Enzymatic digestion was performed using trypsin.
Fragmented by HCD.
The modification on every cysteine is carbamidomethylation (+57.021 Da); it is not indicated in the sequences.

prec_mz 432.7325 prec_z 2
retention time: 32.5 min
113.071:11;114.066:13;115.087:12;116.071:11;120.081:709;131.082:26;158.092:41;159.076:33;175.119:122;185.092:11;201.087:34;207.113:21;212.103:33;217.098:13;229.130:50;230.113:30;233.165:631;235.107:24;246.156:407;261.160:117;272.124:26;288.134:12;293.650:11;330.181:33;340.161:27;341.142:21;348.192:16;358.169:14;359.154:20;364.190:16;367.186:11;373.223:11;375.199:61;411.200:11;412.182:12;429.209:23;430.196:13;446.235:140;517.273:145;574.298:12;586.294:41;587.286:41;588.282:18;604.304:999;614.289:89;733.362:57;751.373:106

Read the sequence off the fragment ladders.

Precursor: m/z 432.7325; charge: 2+; neutral mass: 863.450 Da.

From a start of water plus a proton (19.018), the y ions read from the C-terminal end:
y1 175.119: +156.101 = R
y2 246.156: +71.037 = A
y3 375.199: +129.043 = E
y4 446.235: +71.036 = A
y5 517.273: +71.038 = A
y6 604.304: +87.031 = S
y7 751.373: +147.069 = F
Gap from the last y ion to MH+: 113.08 = L/I

b ladder, starting at 1.007 for a proton, read from the N-terminus:
b2 261.160: +260.153 = a gap that fits F + L/I (order open)
b3 348.192: +87.032 = S

With a calculated mass of 863.450 Da, LFSAAEAR is the matched peptide. The mass differences alone cannot distinguish L from I.

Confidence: almost certain, 99%
Interpreted peaks:
604.304 → y6+
120.081 → Imm-F
233.165 → a2+
246.156 → y2+
517.273 → y5+
446.235 → y4+
175.119 → y1+
261.160 → b2+
751.373 → y7+
375.199 → y3+
733.362 → y7-H2O+
229.130 → y2-NH3+
158.092 → y1-NH3+
586.294 → y6-H2O+
201.087 → internal AE
159.076 → internal SA
212.103 → internal SAA-H2O
330.181 → b3-H2O+
230.113 → internal SAA
272.124 → internal AAE
131.082 → internal SA-CO
235.107 → internal FS
429.209 → y4-NH3+
207.113 → internal FS-CO
359.154 → internal SAAE
348.192 → b3+
358.169 → y3-NH3+
217.098 → internal FS-H2O
367.186 → y7-H2O++
293.650 → y6-H2O++